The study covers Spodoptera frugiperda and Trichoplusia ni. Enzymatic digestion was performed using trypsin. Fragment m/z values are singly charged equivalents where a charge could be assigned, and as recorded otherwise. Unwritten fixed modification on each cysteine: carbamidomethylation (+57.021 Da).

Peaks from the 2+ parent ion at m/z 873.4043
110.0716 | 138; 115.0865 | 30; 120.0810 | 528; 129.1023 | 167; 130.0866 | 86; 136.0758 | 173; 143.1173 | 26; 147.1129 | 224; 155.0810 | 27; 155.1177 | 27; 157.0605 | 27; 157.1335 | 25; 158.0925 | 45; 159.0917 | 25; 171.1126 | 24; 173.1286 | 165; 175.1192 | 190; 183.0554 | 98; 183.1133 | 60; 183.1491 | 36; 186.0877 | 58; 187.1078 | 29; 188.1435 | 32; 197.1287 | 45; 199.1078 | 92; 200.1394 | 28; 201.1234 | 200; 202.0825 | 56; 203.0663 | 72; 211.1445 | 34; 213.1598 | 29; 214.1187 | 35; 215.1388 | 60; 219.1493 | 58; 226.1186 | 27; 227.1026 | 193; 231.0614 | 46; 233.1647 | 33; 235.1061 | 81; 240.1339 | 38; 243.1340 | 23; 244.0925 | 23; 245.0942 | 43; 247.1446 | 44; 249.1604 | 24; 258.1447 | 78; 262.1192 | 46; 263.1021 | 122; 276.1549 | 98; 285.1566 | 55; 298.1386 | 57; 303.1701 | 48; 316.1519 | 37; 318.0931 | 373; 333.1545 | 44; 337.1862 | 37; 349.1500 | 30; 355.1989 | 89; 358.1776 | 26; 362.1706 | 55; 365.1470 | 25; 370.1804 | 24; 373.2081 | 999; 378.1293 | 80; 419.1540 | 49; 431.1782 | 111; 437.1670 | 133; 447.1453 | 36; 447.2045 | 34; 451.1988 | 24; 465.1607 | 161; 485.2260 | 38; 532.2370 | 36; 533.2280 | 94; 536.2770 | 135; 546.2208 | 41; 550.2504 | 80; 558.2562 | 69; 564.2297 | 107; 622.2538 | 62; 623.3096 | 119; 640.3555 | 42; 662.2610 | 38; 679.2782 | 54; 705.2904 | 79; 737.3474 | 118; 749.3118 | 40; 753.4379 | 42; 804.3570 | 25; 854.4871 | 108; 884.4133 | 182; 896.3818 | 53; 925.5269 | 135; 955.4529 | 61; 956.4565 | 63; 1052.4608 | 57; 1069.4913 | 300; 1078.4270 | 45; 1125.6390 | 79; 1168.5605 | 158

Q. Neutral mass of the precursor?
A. The neutral mass is 1744.794 Da, from (m/z − 1.00728) × 2.

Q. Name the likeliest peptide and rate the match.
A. ISN[Deamidated]DFVNAFNSYPEK (0.99)

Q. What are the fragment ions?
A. 147.1129 y1 +K; 276.1549 y2 +E; 373.2081 y3 +P; 536.2770 y4 +Y; 623.3096 y5 +S; 737.3474 y6 +N; 884.4133 y7 +F; 955.4529 y8 +A; 1069.4913 y9 +N; 1168.5605 y10 +V; 201.1234 b2 +IS; 316.1519 b3 +N[Deamidated]; 431.1782 b4 +D; 129.1023 y1-H2O; 130.0866 y1-NH3; 258.1447 y2-H2O; 355.1989 y3-H2O; 1052.4608 y9-NH3; 183.1133 b2-H2O; 298.1386 b3-H2O; 173.1286 a2; 158.0925 internal-NA-CO; 186.0877 internal-NA; 199.1078 internal-PE-CO; 202.0825 internal-NS; 203.0663 internal-SN[Deamidated]; 214.1187 internal-VN; 219.1493 internal-FV-CO; 227.1026 internal-PE; 231.0614 internal-N[Deamidated]D; 235.1061 internal-DF-CO; 247.1446 internal-FV; 262.1192 internal-FN; 263.1021 internal-DF; 285.1566 internal-VNA; 318.0931 internal-SN[Deamidated]D; 333.1545 internal-NAF; 349.1500 internal-FNS; 362.1706 internal-DFV; 365.1470 internal-NSY; 378.1293 internal-N[Deamidated]DF; 465.1607 internal-SN[Deamidated]DF; 120.0810 Imm-F; 136.0758 Imm-Y; 956.4565 y8 isotope

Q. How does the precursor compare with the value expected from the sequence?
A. Using the theoretical m/z of 873.4045, one obtains an error of -0.2 ppm.

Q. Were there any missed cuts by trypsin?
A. No missed cleavages.